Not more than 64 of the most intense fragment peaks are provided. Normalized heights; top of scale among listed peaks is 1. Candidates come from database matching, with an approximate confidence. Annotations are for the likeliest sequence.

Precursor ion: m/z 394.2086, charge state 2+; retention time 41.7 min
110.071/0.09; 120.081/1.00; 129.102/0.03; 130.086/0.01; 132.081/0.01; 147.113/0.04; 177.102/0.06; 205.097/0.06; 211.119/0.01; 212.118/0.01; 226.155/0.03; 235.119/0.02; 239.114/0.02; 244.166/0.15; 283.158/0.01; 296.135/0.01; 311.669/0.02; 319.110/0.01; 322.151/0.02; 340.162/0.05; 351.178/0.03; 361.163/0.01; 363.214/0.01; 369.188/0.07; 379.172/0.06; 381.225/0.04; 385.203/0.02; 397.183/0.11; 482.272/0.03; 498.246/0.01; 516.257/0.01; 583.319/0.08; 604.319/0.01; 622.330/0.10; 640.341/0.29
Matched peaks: 147.113 is y1; 244.166 is y2; 381.225 is y3; 482.272 is y4; 583.319 is y5; 640.341 is y6; 205.097 is b2; 129.102 is y1-H2O; 130.086 is y1-NH3; 226.155 is y2-H2O; 363.214 is y3-H2O; 283.158 is y5-H2O 2+; 622.330 is y6-H2O; 311.669 is y6-H2O 2+; 177.102 is a2; 385.203 is precursor-H2O 2+; 211.119 is internal-TH-CO; 235.119 is internal-HP; 239.114 is internal-TH; 322.151 is internal-TTH-H2O; 340.162 is internal-TTH; 397.183 is internal-GTTH; 110.071 is immonium H; 120.081 is immonium F
Assignment: FGTTHPK
How sure: 99%
Modifications: none; Calculated mass: 786.4024 Da; Precursor mass error: +0.3 ppm; Backbone bonds with an ion: 6 of 6; From protein: Nicotinate-nucleotide--dimethylbenzimidazole phosphoribosyltransferase (cobT, A0A857DIK5); Position in protein: 71-77; Measured neutral mass: 786.403 Da; Peptide ends: one end was not made by the enzyme

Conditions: Organism(s): Dehalobacter restrictus. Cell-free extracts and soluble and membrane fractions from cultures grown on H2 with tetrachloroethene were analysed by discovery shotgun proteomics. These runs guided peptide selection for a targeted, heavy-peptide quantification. The proteins were cleaved with trypsin. Instrument = Orbitrap Exploris 480; fragmentation = HCD.